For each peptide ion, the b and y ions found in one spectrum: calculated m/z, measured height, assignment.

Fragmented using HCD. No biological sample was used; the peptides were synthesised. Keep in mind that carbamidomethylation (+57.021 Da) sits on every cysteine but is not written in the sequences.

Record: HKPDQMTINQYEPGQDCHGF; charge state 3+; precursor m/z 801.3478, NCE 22
266.161;7 b2, 459.182;39 y8^2+, 476.239;3 b8^2+, 478.241;2 b4, 520.197;2 y4,
523.703;3 y9^2+, 597.290;21 b10^2+, 605.235;2 y10^2+, 635.224;5 y5, 669.264;2 y11^2+,
678.822;20 b11^2+, 726.286;7 y12^2+, 743.343;100 b12^2+, 791.870;20 b13^2+, 820.304;2 y7,
838.388;3 b7, 884.410;6 b15^2+, 917.357;84 y8, 941.923;2 b16^2+, 951.472;8 b8,
1046.400;14 y9, 1065.515;3 b9, 1068.941;3 y18^2+, 1209.463;11 y10, 1485.679;3 b12

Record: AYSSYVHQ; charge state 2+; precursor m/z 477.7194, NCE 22
147.076;5 y1, 235.108;38 b2, 273.637;1 y4^2+, 284.135;10 y2, 317.153;1 y5^2+,
322.140;7 b3, 360.669;3 y6^2+, 383.204;6 y3, 404.685;1 b7^2+, 409.172;1 b4,
442.201;9 y7^2+, 546.267;8 y4, 572.235;1 b5, 633.299;17 y5, 671.304;1 b6,
720.331;100 y6, 808.362;1 b7, 883.394;2 y7

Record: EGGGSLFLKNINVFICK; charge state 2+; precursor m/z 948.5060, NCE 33
147.113;16 y1, 307.143;100 y2, 420.228;32 y3, 501.230;7 b6, 567.296;31 y4,
648.299;8 b7, 665.362;8 b13^2+, 666.364;7 y5, 780.407;7 y6, 883.985;5 y16^2+,
889.478;6 b9, 893.491;9 y7, 1003.521;7 b10, 1007.534;25 y8, 1135.629;29 y9,
1230.648;6 b12, 1248.713;16 y10, 1395.782;9 y11

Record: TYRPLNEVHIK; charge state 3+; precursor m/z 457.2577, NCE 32
147.113;34 y1, 199.132;10 y3^2+, 211.113;12 b3^2+, 248.666;7 y4^2+, 259.640;5 b4^2+,
260.197;46 y2, 265.118;9 b2, 316.182;3 b5^2+, 370.208;3 y6^2+, 373.203;9 b6^2+,
397.256;58 y3, 421.219;45 b3, 437.725;9 b7^2+, 475.277;5 y8^2+, 496.324;39 y4,
518.272;8 b4, 553.327;83 y9^2+, 555.788;7 b9^2+, 612.330;2 b10^2+, 625.367;29 y5,
631.356;40 b5, 634.859;100 y10^2+, 739.410;30 y6, 745.399;30 b6, 852.494;3 y7,
874.442;27 b7, 949.547;7 y8, 973.510;16 b8

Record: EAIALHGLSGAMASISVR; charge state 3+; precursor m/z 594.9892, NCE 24
175.119;6 y1, 201.087;11 b2, 237.655;3 y4^2+, 274.187;4 y2, 281.171;4 y5^2+,
314.171;3 b3, 316.690;7 y6^2+, 361.219;34 y3, 382.210;13 y7^2+, 474.303;32 y4,
489.755;3 y10^2+, 510.777;15 b11^2+, 561.336;100 y5, 576.298;8 b12^2+, 611.816;5 b13^2+,
632.373;87 y6, 643.338;10 y13^2+, 699.880;6 y14^2+, 735.398;21 y15^2+, 763.413;26 y7,
791.940;26 y16^2+, 805.457;3 b8, 827.459;5 y17^2+, 834.450;6 y8, 891.472;6 y9,
892.489;5 b9, 949.510;4 b10, 978.504;8 y10, 1020.547;39 b11, 1151.588;10 b12

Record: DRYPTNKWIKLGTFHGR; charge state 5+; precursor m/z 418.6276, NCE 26
175.119;4 y1, 185.103;18 y3^2+, 232.140;32 y2, 258.638;10 y4^2+, 263.145;8 y7^3+,
266.629;2 b4^2+, 272.135;27 b2, 305.843;5 y8^3+, 309.161;9 y5^2+, 317.153;5 b5^2+,
337.672;53 y6^2+, 343.538;2 y9^3+, 369.199;27 y3, 374.175;1 b6^2+, 394.214;58 y7^2+,
405.565;10 y10^3+, 435.199;100 b3, 438.222;1 b7^2+, 448.263;24 y11^3+, 458.262;29 y8^2+,
472.598;6 b11^3+, 486.277;52 y12^3+, 514.804;12 y9^2+, 516.268;14 y4, 519.960;28 y13^3+,
525.288;2 b13^3+, 531.262;13 b8^2+, 532.251;2 b4, 552.311;7 y14^3+, 574.310;5 b14^3+,
587.804;12 b9^2+, 607.843;22 y10^2+, 617.315;4 y5, 633.299;8 b5, 651.851;7 b10^2+,
671.891;4 y11^2+, 674.337;21 y6, 728.912;2 y12^2+, 747.342;5 b6, 787.421;10 y7,
787.428;10 b13^2+, 875.437;4 b7, 915.516;3 y8

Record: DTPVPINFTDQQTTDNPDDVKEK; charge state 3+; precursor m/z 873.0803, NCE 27
147.113;1 y1, 217.082;7 b2, 276.155;2 y2, 314.135;9 b3, 367.190;2 y6^2+,
404.250;4 y3, 413.203;9 b4, 415.716;2 y7^2+, 472.738;3 y8^2+, 503.319;5 y4,
580.775;1 y10^2+, 618.346;2 y5, 631.299;1 y11^2+, 695.328;1 y12^2+, 733.373;1 y6,
759.358;1 y13^2+, 816.871;1 y14^2+, 830.425;8 y7, 867.395;6 y15^2+, 884.451;1 b8,
940.929;3 y16^2+, 944.468;9 y8, 997.951;12 y17^2+, 1054.493;3 y18^2+, 1059.495;4 y9,
1100.526;1 b10, 1103.019;100 y19^2+, 1152.553;4 y20^2+, 1160.543;4 y10, 1201.079;14 y21^2+,
1261.591;6 y11, 1389.649;1 y12, 1517.708;2 y13, 1632.735;1 y14

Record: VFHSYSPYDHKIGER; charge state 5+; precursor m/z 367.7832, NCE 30
175.119;39 y1, 181.095;1 y3^2+, 192.605;1 b3^2+, 236.121;1 b4^2+, 247.144;6 b2,
247.145;6 y6^3+, 301.685;7 y5^2+, 304.162;8 y2, 361.183;61 y3, 370.214;86 y6^2+,
384.203;5 b3, 427.728;30 y7^2+, 471.235;2 b4, 474.267;100 y4, 509.259;41 y8^2+,
557.786;50 y9^2+, 601.302;10 y10^2+, 602.362;72 y5, 721.330;2 b6, 739.421;32 y6,
854.448;20 y7, 1017.511;8 y8

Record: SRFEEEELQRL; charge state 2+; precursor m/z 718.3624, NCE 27
132.102;3 y1, 244.140;21 b2, 288.203;14 y2, 416.262;14 y3, 520.251;35 b4,
529.346;55 y4, 649.294;43 b5, 652.815;100 b10^2+, 658.388;37 y5, 778.337;33 b6,
787.431;44 y6, 907.379;61 b7, 916.473;48 y7, 1020.463;30 b8, 1045.516;15 y8,
1148.522;20 b9, 1192.584;57 y9

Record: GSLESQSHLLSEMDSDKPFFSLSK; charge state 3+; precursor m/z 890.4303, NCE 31
145.061;11 b2, 147.113;26 y1, 234.145;55 y2, 258.145;31 b3, 347.229;12 y3,
387.187;11 b4, 413.229;4 y7^2+, 434.261;21 y4, 474.219;9 b5, 477.276;21 y8^2+,
578.306;21 y10^2+, 581.329;18 y5, 635.819;7 y11^2+, 701.340;12 y12^2+, 728.398;12 y6,
809.377;28 y14^2+, 825.451;100 y7, 865.919;11 y15^2+, 922.461;17 y16^2+, 939.453;30 b9,
953.545;21 y8, 990.990;25 y17^2+, 1034.506;15 y18^2+, 1052.537;19 b10, 1068.572;10 y9,
1098.536;16 y19^2+, 1139.569;9 b11, 1142.052;13 y20^2+, 1155.604;24 y10, 1206.573;10 y21^2+,
1270.631;21 y11, 1514.679;11 b14, 1617.746;7 y14, 1730.831;5 y15